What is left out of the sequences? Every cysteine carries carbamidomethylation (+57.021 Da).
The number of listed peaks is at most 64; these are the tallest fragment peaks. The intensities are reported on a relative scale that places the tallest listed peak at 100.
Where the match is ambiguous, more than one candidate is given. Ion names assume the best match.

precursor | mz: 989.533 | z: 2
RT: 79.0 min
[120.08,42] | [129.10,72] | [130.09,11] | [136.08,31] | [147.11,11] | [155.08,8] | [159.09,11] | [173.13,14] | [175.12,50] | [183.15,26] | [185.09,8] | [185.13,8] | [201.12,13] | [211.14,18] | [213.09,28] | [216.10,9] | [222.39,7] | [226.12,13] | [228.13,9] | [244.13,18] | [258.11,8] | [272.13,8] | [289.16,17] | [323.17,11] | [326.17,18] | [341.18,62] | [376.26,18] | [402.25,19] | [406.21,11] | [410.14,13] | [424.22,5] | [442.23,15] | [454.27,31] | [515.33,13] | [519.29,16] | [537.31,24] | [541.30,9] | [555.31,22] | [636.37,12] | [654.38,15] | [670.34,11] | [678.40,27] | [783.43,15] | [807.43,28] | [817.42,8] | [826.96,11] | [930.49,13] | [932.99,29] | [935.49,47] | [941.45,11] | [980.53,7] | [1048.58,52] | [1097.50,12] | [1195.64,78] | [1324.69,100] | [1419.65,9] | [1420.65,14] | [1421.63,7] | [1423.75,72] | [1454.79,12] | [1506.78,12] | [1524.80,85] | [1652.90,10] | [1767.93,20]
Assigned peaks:
120.08  F immonium
136.08  Y immonium
173.13  int(TV-CO)
175.12  y1
183.15  a2
185.09  int(PD-CO)
201.12  int(TV)
211.14  b2
213.09  int(PD)
228.13  int(IN)
244.13  int(DK)
258.11  int(QE)
272.13  y2-NH3
289.16  y2
326.17  b3
341.18  int(PDK)
402.25  y3
442.23  int(PDKT)
454.27  b4
515.33  y4
537.31  b5-H2O
541.30  int(PDKTV)
555.31  b5
636.37  b6-H2O
654.38  b6
670.34  int(PDKTVE)
678.40  y5
783.43  b7
807.43  y6
826.96  y13++
930.49  b8
932.99  y15++
935.49  y7
980.53  parent-H2O++
1048.58  y8
1195.64  y9
1324.69  y10
1423.75  y11
1506.78  y12-H2O
1524.80  y12
1652.90  y13
1767.93  y14
Candidate: LPDKTVEFLQEYIINR
Est. probability: 99%
Modified residues: none
Calculated mass: 1977.0571 Da
Cleavages seen: 15 of 15
Protein: A-kinase anchor protein 8 (Akap8, Q9DBR0)
Taxon: Mus musculus
Measured neutral mass: 1977.051 Da
Order not fixed by the main ion series: none

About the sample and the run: Species of origin: Mus musculus. Sample conditions: material: male germ cells; fraction: fraction 4. Proteins were proteolysed with trypsin. Spectra were recorded on Q Exactive HF using HCD fragmentation.